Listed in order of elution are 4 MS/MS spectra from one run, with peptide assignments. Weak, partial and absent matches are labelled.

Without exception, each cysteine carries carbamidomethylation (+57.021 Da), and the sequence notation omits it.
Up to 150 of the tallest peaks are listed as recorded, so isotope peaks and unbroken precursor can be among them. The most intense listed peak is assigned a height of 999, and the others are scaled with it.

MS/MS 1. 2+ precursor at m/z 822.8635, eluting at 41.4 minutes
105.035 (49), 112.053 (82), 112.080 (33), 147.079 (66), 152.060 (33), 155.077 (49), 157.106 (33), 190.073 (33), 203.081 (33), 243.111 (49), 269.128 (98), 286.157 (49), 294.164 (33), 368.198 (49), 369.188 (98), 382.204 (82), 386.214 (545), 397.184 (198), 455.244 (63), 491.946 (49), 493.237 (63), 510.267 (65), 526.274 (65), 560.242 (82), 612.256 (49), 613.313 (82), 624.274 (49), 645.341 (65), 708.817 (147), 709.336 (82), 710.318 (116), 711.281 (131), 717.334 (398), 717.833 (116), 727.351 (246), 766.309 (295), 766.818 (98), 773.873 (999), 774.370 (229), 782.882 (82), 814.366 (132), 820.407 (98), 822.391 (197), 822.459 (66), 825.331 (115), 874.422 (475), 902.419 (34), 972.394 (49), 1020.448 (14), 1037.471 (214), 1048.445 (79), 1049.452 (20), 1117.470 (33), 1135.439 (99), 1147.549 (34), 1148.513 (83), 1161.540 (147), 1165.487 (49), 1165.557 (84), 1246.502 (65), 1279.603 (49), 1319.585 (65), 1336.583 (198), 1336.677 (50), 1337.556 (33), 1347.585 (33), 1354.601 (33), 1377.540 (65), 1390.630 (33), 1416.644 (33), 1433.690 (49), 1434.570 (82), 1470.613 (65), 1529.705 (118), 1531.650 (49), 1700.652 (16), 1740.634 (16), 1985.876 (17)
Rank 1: IPGNQYFNSAS(+79.97)PNR
ID confidence: confident, 99%
Next best: none
Residues the ladder does not order: S9-S11, P12-N13
Fragment ions:
369.188	y3-NH3
382.204	b4
386.214	y3
397.184	int(PGNQ)
455.244	y4-H3PO4
493.237	b5-NH3
510.267	b5
526.274	y5-H3PO4
560.242	int(PGNQY)
613.313	y6-H3PO4
711.281	y6
717.334	y13-H3PO4^2+
717.833	y13-H3PO4^2+ isotope
727.351	y7-H3PO4
766.309	y13^2+
773.873	precursor-H3PO4^2+
774.370	precursor-H3PO4^2+ isotope
820.407	b7
825.331	y7
874.422	y8-H3PO4
972.394	y8
1037.471	y9-H3PO4
1135.439	y9
1161.540	b11-H3PO4
1165.557	y10-H3PO4
1246.502	y10-NH3
1279.603	y11-H3PO4
1336.583	y12-H3PO4
1377.540	y11
1434.570	y12
1470.613	b13
1531.650	y13

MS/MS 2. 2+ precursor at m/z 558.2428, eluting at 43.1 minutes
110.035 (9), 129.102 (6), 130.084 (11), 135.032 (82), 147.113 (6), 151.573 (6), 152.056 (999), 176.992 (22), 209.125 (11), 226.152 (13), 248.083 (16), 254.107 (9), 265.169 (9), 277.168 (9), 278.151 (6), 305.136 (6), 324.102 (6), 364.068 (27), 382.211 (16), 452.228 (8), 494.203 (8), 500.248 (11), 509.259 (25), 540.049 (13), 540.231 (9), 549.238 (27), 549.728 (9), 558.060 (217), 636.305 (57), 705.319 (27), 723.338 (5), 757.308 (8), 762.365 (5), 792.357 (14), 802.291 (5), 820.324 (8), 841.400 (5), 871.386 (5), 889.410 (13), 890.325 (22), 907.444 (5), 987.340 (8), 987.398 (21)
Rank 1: KPSS(+79.97)PSSSMK
ID confidence: likely, 80%
Next best: KPS(+79.97)SPSSSMK - unlikely, 10%
Fragment ions for the leading candidate:
129.102	y1-H2O
130.084	y1-NH3
147.113	y1
209.125	b2-NH3
226.152	b2
278.151	y2
382.211	b4-H3PO4
494.203	y9^2+
509.259	precursor-H3PO4^2+
549.238	precursor-H2O^2+
549.728	precursor-NH3^2+
636.305	y6
705.319	y7-H3PO4
792.357	y8-H3PO4
820.324	b8-H2O
871.386	b9-H3PO4
889.410	y9-H3PO4
890.325	y8
987.398	y9

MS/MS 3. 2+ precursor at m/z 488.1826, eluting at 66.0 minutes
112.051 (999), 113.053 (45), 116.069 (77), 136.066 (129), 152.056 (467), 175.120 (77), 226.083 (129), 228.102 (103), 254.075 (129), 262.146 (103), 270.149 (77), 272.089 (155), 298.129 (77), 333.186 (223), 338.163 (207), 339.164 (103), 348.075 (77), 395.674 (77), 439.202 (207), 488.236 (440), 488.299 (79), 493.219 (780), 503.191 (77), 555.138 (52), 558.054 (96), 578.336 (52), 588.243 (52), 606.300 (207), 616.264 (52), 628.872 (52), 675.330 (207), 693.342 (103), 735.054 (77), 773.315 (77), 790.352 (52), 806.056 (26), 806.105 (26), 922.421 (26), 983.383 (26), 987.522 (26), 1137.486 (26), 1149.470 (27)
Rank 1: SDS(+79.97)ICASR
ID confidence: probable, 90%
Next best: S(+79.97)DSICASR - unlikely, 5%
Residues the ladder does not order: S1-D2
Fragment ions for the leading candidate:
175.120	y1
262.146	y2
272.089	b3-H3PO4
333.186	y3
338.163	y6-H3PO4^2+
395.674	y7-H3PO4^2+
439.202	precursor-H3PO4^2+
493.219	y4
606.300	y5
675.330	y6-H3PO4
773.315	y6
790.352	y7-H3PO4

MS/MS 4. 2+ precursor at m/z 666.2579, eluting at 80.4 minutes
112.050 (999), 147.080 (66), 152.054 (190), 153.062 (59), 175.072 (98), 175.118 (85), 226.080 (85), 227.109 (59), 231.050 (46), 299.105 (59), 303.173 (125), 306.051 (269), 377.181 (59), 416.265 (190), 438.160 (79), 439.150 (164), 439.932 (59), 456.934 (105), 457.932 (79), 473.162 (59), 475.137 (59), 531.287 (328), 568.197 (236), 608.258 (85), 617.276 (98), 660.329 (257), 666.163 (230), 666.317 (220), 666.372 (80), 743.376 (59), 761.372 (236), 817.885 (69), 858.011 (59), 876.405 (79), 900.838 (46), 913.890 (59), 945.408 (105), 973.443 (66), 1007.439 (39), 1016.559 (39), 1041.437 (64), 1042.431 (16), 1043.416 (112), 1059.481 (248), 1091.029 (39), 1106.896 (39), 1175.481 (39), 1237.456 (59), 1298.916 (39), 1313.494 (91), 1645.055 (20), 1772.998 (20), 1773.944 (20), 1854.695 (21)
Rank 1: SSNS(+79.97)DTEDLQR
ID confidence: confident, 99%
Next best: none
Residues the ladder does not order: none
Fragment ions:
175.072	b2
175.118	y1
303.173	y2
416.265	y3
473.162	b5-H3PO4
531.287	y4
617.276	precursor-H3PO4^2+
660.329	y5
743.376	y6-H2O
761.372	y6
876.405	y7
945.408	y8-H3PO4
1043.416	y8
1059.481	y9-H3PO4

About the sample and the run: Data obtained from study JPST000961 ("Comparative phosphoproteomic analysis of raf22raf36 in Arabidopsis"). The sample was taken from Arabidopsis thaliana. Phosphopeptide-enriched protein digests from Arabidopsis plants analysed by LC-MS/MS on a TripleTOF 5600. Cleaved with trypsin. Spectra from TripleTOF 5600.